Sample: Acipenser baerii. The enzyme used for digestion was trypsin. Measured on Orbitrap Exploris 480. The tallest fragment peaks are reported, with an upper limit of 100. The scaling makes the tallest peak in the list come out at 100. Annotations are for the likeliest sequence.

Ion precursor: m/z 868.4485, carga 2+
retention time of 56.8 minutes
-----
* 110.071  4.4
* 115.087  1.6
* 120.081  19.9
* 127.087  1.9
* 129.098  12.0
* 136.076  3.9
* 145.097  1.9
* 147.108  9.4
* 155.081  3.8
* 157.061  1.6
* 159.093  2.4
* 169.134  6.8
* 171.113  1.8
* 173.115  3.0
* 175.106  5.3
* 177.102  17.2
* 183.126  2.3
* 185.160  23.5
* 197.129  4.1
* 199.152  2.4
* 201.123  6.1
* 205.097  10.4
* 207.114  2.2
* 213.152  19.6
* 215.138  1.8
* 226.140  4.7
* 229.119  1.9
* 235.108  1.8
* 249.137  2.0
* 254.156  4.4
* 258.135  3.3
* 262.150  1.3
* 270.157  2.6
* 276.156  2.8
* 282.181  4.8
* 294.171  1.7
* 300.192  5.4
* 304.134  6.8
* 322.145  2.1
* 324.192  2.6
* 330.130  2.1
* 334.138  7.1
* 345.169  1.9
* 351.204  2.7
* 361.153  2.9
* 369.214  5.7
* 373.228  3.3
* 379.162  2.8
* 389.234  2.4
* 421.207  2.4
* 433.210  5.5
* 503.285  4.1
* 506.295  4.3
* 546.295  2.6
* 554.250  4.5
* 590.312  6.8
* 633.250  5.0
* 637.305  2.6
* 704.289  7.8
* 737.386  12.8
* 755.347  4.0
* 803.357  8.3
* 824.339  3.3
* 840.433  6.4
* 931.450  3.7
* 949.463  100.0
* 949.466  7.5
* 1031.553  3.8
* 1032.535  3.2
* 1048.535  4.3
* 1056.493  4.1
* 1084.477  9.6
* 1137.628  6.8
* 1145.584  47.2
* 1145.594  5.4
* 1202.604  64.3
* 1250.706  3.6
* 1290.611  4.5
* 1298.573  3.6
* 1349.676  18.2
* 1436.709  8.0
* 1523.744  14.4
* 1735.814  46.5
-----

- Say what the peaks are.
  y9 at 949.463, y12 at 1202.604, y11 at 1145.584, Imm-F at 120.081, y13 at 1349.676, int. FG-CO at 177.102, y15 at 1523.744, y7 at 737.386, int. FG at 205.097, y14 at 1436.709, int. PV-CO at 169.134, y6 at 590.312, int. LS at 201.123, b4-H2O at 369.214, b3 at 300.192, int. PDFSGE at 633.250, b3-H2O at 282.181, y10 at 1048.535, y5 at 503.285, int. PV at 197.129, int. GP at 155.081, y9-H2O at 931.450, int. SSFG at 379.162, int. GPVP at 351.204, int. SF-CO at 207.114, int. GP-CO at 127.087, int. SF at 235.108, int. AV at 171.113

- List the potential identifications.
  1) VLSSFGPVPDFSGEAVK | 99%

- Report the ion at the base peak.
  Peak at m/z 949.463, assigned y9: the last 9 residues (PDFSGEAVK), charge 1+.